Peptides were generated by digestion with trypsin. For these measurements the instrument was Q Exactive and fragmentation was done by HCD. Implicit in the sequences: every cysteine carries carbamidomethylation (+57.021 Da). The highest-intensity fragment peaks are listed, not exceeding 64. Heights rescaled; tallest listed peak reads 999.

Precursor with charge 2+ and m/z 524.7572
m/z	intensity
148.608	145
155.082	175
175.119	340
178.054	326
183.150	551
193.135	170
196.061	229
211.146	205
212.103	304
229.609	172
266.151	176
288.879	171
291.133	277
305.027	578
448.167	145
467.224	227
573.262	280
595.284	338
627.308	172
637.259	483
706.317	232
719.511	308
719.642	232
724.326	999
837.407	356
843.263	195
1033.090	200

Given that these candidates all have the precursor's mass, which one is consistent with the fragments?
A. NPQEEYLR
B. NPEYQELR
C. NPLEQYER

The answer is NPLEQYER, option C. Matched b and y ions per candidate: 3 for A, 3 for B and 6 for C.

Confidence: secure
Interpreted peaks: y1 = 175.119 | y3 = 467.224 | y4 = 595.284 | y5 = 724.326 | y6 = 837.407 | b2 = 212.103 | y5-H2O = 706.317